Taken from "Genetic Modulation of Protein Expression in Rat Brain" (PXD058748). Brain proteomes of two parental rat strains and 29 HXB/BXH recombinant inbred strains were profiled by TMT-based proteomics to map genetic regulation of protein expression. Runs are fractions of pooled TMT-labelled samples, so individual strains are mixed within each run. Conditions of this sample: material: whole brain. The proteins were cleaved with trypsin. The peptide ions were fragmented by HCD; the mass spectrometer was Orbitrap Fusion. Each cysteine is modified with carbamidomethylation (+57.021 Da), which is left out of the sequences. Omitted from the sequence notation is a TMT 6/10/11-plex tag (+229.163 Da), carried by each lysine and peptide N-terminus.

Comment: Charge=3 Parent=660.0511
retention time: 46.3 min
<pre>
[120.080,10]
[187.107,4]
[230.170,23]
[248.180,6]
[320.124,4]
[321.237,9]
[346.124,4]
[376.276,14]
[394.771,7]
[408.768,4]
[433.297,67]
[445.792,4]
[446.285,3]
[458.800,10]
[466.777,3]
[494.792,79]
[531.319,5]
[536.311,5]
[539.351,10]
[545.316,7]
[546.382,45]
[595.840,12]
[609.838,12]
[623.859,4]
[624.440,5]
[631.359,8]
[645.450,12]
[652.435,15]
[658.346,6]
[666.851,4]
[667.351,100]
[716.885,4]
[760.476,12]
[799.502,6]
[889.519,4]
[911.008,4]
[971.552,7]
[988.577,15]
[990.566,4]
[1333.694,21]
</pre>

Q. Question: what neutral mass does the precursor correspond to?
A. Computed: 1977.131 Da. Method: (m/z − 1.00728) × 3.

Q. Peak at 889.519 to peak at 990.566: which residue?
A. The residue mass of threonine (T) is 101.048, which matches the gap of 101.047.

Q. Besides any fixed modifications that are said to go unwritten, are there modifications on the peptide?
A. No reportable modification.

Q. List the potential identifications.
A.
- RLGIFGDTEDVLGK	0.99

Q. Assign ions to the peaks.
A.
120.080	imm F
230.170	tag ion
320.124	int(FGD)
346.124	int(DTE)
376.276	y1
408.768	b5^2+
433.297	y2
494.792	b7^2+
536.311	b8-H2O^2+
539.351	b3-NH3
545.316	b8^2+
546.382	y3
609.838	b9^2+
645.450	y4
652.435	b4-NH3
658.346	b10-H2O^2+
667.351	b10^2+
716.885	b11^2+
760.476	y5
799.502	b5-NH3
889.519	y6
971.552	b7-NH3
988.577	b7
990.566	y7
1333.694	b10

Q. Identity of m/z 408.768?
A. Assignment for m/z 408.768: b5^2+, i.e. the first 5 residues (RLGIF), charge 2+.

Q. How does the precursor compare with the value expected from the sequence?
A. Theoretical m/z = 660.0506, thus error = +0.7 ppm.

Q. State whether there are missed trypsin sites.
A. No cut occurred after R1, so the count is 1.

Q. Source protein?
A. Sarcoplasmic/endoplasmic reticulum calcium ATPase 3 (Atp2a3, P18596), residues 638 to 651.